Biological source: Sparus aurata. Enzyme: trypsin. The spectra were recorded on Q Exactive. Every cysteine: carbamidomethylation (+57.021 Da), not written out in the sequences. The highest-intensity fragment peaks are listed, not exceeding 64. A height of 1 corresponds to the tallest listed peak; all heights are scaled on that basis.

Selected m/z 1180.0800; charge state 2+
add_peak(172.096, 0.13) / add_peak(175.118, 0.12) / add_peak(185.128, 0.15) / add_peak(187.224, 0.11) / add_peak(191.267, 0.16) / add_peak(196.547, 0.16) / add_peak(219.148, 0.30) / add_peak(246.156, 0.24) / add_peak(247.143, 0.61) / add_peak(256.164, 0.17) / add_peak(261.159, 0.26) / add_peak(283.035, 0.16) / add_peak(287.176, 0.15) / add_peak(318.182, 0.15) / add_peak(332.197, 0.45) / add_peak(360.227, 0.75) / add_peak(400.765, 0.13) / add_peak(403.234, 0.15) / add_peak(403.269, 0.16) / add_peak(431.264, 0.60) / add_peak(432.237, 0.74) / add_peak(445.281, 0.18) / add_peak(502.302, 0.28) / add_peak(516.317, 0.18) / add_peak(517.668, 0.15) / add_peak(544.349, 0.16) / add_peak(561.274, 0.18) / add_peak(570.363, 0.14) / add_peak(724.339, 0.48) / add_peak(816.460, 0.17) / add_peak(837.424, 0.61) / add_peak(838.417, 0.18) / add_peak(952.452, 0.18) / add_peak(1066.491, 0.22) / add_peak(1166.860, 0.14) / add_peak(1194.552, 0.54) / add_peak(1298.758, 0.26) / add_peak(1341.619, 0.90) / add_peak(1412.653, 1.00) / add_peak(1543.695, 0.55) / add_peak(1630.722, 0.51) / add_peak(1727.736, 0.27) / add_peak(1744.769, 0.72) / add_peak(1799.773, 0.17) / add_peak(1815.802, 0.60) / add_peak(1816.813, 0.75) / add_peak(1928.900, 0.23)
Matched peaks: y1 (175.118) | y2 (246.156) | y3 (432.237) | y4 (561.274) | y5 (724.339) | y6 (837.424) | y7 (952.452) | y8 (1066.491) | y9 (1194.552) | y10 (1341.619) | y11 (1412.653) | y12 (1543.695) | y13 (1630.722) | y14 (1744.769) | y15 (1815.802) | y16 (1928.900) | b2 (247.143) | b3 (360.227) | b4 (431.264) | b5 (544.349) | b8 (816.460) | y14-NH3 (1727.736) | a2 (219.148) | a4 (403.269) | internal LA (185.128) | internal ALA (256.164) | internal FL (261.159) | internal FLA (332.197) | internal FLAL (445.281) | y15 iso1 (1816.813)
Top hit: VFLALANSMAFQNDIYEWAR [near certain]
Formula: C109H159N27O30S; Theoretical neutral mass: 2358.1467 Da; Error: -0.5 ppm; Bonds covered: 18 of 19; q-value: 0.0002; Residues whose order the peaks leave open: V1-F2